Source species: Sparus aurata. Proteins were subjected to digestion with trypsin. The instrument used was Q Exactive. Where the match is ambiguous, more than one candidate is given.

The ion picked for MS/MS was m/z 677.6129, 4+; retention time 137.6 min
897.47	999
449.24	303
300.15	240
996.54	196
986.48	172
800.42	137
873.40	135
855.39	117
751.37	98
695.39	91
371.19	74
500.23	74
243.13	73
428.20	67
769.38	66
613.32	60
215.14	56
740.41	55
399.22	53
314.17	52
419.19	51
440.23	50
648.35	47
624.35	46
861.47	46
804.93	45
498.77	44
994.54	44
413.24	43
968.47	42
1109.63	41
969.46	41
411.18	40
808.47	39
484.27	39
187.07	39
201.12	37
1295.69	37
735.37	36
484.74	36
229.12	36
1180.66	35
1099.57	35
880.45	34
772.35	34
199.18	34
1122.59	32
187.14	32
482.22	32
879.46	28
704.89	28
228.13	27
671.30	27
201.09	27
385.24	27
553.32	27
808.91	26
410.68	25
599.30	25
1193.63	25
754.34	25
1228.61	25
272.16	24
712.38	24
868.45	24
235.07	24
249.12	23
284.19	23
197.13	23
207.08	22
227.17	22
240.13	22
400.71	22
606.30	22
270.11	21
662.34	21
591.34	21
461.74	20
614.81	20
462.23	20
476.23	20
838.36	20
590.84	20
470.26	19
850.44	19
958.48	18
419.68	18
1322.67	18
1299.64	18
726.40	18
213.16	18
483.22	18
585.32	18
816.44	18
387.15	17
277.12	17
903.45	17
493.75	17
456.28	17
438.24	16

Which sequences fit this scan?
KEGNANGTTLLEALDAIVPPSRPTDK, probability 99%

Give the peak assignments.
ion	m/z
internal-EG	187.07
internal-TL-CO	187.14
internal-VP	197.13
internal-LL-CO	199.18
internal-EA	201.09
internal-LD-CO	201.12
internal-IV	213.16
internal-TL	215.14
internal-LL	227.17
internal-LD	229.12
b2-H2O	240.13
internal-LE	243.13
internal-AIV	284.19
internal-ALD	300.15
internal-LEA	314.17
internal-ALDA	371.19
internal-DAIV	399.22
y7 2+	400.71
internal-LDAI	413.24
b9-H2O 2+	428.20
internal-PPSR	438.24
y8-H2O 2+	440.23
y8 2+	449.24
y13 3+	470.26
b5-NH3	483.22
b10-H2O 2+	484.74
b10 2+	493.75
y9 2+	498.77
y11 2+	590.84
y11 2+ 13C	591.34
b12 2+	614.81
y12 2+	648.35
b7	671.30
y13 2+	704.89
y14 2+	740.41
b8-H2O	754.34
b8	772.35
y7	800.42
y15 2+	804.93
b9-H2O	855.39
y16 2+	861.47
b9	873.40
y8-H2O	879.46
y8-NH3	880.45
y8	897.47
a10	958.48
b10-H2O	968.47
b10-NH3	969.46
b10	986.48
y9	996.54
b11	1099.57
y10	1109.63
y11	1180.66
b12	1228.61
y12	1295.69
b13	1299.64

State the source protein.
Elongation factor 1-alpha (LOC115578802, A0A671YVJ2), residues 219 to 244 (shared; other genes: 1).